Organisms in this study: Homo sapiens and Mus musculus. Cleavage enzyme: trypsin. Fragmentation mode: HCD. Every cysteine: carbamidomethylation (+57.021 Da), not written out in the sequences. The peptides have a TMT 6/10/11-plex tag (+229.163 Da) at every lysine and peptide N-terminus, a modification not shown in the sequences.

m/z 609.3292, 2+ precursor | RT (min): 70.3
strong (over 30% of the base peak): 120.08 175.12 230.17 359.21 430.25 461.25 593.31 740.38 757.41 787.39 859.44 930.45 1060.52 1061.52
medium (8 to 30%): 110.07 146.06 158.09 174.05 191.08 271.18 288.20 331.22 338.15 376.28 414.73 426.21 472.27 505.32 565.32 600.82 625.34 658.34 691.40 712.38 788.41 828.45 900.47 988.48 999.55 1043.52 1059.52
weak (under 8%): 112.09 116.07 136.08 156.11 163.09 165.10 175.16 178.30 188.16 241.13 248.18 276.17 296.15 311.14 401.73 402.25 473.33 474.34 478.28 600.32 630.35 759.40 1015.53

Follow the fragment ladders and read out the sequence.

At charge 2+, a precursor m/z of 609.3292 gives a neutral mass of 1216.644 Da.

y ladder, read from the C-terminal end, beginning with water plus a proton (19.018):
y1 175.12: +156.10 = R
y2 288.20: +113.08 = L/I
y3 478.28: +190.08 = W(+3.99)
y4 625.34: +147.06 = F
y5 788.41: +163.07 = Y
y6 859.44: +71.03 = A
Last y ion to MH+: 358.21 = E with the terminal +229.16

b series, reading in from the N-terminus, initial value a proton (1.007):
b1 359.21: +358.20 = E with the terminal +229.16
b2 430.25: +71.04 = A
b3 593.31: +163.06 = Y
b4 740.38: +147.07 = F
b5 930.45: +190.07 = W(+3.99)
MH+ minus water minus the last b ion: 269.19 = a gap that fits L/I + R (order open)

Assigned peptide EAYFW[Trp->Kynurenin]LR, theoretical mass 1216.644 Da. The mass differences alone cannot distinguish L from I.

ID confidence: fairly high
Ions assigned: 112.09 = imm R-NH3, 120.08 = imm F, 136.08 = imm Y, 158.09 = y1-NH3, 175.12 = y1, 230.17 = tag ion, 271.18 = y2-NH3, 288.20 = y2, 311.14 = int YF, 331.22 = a1, 338.15 = int FW[Trp->Kynurenin], 359.21 = b1, 402.25 = a2, 430.25 = b2, 461.25 = y3-NH3, 478.28 = y3, 565.32 = a3, 593.31 = b3, 600.32 = prec-H2O++, 600.82 = prec-NH3++, 625.34 = y4, 712.38 = a4, 740.38 = b4, 788.41 = y5, 859.44 = y6, 930.45 = b5